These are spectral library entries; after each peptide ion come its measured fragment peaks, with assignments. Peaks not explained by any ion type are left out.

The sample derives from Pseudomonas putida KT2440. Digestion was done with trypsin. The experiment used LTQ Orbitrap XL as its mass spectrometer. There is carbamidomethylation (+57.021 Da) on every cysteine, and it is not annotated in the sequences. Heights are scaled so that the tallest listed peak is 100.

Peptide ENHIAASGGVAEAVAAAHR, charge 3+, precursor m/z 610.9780
-----
175.119(19%) "y1"
201.086(28%) "internal AE"
381.150(25%) "b3"
383.214(11%) "y3"
454.252(45%) "y4"
468.729(10%) "b10++"
494.238(4%) "b4"
504.247(5%) "b11++"
525.288(100%) "y5"
568.773(4%) "b12++"
624.357(52%) "y6"
695.395(50%) "y7"
809.386(9%) "a9"
824.432(33%) "y8"
837.384(45%) "b9"
895.473(29%) "y9"
936.445(18%) "b10"
-----
Match probability: 99%

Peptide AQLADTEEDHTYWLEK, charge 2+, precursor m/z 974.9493
-----
147.112(8%) "y1"
183.077(15%) "b2-NH3"
200.103(100%) "b2"
258.144(6%) "y2-H2O"
276.156(12%) "y2"
313.187(42%) "b3"
389.238(13%) "y3"
575.317(12%) "y4"
818.860(7%) "y13++"
875.401(21%) "y14++"
1220.561(3%) "y9"
1349.597(6%) "y10"
1450.638(17%) "y11"
1565.667(23%) "y12"
1636.706(20%) "y13"
1749.801(14%) "y14"
-----
Match probability: 99%

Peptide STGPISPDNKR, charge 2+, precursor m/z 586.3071
-----
86.097(3%) "imm L/I"
155.081(19%) "internal GP"
161.093(6%) "a2"
175.119(6%) "y1"
228.098(9%) "b3-H2O"
463.756(43%) "y8++"
492.268(100%) "y9++"
542.791(7%) "y10++"
629.335(70%) "y5"
716.368(81%) "y6"
829.453(3%) "y7"
926.503(3%) "y8"
983.524(13%) "y9"
-----
Match probability: 99%